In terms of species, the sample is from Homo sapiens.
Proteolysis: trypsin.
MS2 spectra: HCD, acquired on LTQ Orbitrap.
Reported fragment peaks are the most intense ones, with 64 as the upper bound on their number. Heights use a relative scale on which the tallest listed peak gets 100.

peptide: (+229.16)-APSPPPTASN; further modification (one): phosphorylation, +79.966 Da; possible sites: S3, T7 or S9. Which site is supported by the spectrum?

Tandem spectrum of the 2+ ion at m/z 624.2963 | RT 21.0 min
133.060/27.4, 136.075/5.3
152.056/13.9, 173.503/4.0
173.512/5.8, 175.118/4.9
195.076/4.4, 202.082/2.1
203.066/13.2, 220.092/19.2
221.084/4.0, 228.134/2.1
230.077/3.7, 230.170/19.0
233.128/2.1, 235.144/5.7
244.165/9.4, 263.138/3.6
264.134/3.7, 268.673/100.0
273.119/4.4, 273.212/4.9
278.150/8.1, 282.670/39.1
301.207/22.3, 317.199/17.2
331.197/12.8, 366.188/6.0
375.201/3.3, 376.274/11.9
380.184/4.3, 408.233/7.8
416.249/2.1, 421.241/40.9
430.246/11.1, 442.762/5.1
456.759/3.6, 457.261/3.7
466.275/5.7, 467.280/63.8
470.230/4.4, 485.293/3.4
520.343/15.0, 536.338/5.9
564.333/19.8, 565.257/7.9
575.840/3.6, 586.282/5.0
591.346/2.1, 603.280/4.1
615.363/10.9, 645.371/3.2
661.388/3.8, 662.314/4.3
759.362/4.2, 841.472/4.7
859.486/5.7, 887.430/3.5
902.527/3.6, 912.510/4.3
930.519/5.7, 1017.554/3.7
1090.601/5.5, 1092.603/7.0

The site that agrees with b3 at 565.257, y6 at 586.282 and b4 at 662.314 is S3 and not T7. Ion evidence (y2 at 220.092, b3 at 565.257 and y6 at 586.282) fits S3, not S9. The peptide is (+229.16)-APS(+79.97)PPPTASN, with the modification on S3.

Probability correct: 99%
Marked peaks: 133.060 (y1), 220.092 (y2), 586.282 (y6), 301.207 (b1), 565.257 (b3), 662.314 (b4), 759.362 (b5), 202.082 (y2-H2O), 203.066 (y2-NH3), 273.119 (y3-H2O), 467.280 (b3-H3PO4), 564.333 (b4-H3PO4), 661.388 (b5-H3PO4), 859.486 (b7-H3PO4), 930.519 (b8-H3PO4), 1017.554 (b9-H3PO4), 273.212 (a1), 230.170 (tag ion)